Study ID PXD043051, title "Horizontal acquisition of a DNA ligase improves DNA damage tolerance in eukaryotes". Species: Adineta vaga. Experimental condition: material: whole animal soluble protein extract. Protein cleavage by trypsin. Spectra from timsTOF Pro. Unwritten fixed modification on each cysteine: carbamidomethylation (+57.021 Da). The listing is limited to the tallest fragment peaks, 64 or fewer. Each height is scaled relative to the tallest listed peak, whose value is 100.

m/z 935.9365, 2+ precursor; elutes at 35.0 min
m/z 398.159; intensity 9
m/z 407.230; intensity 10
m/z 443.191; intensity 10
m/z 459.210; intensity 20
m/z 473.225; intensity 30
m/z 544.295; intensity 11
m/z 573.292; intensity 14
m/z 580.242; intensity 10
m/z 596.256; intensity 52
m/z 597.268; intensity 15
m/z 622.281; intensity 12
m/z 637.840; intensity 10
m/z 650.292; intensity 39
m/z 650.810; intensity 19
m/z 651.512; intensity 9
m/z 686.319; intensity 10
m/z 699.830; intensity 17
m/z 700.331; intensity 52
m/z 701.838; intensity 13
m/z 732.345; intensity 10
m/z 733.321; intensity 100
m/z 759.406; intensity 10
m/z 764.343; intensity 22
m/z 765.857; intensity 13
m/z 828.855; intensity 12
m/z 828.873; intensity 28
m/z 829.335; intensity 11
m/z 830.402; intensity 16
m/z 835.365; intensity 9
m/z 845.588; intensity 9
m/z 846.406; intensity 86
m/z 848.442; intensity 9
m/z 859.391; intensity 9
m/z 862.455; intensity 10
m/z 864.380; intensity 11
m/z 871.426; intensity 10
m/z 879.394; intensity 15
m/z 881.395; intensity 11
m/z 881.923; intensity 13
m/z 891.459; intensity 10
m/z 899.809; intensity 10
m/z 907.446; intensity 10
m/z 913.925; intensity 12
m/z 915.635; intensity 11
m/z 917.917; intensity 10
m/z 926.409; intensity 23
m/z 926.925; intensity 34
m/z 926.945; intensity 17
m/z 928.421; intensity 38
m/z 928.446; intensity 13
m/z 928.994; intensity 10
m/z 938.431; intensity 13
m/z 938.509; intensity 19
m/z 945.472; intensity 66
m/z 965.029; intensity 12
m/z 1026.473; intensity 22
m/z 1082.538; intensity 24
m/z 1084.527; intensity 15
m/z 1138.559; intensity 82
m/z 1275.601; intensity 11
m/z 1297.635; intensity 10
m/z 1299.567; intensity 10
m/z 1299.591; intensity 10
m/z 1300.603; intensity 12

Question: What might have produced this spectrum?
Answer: ITQ[Deamidated]EVGCHVIHCFNR 0.99

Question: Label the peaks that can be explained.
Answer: 459.21 (internal TQ[Deamidated]EV) | 473.23 (b4) | 596.26 (y4) | 650.29 (y10^2) | 699.83 (y11^2) | 733.32 (y5) | 764.34 (y12^2) | 828.87 (y13^2) | 846.41 (y6) | 879.39 (y14^2) | 926.41 (b8) | 926.93 (parent-H2O^2) | 928.45 (y7-NH3) | 945.47 (y7) | 1082.54 (y8) | 1138.56 (b10) | 1275.60 (b11) | 1299.59 (y10) | 1300.60 (y10 13C)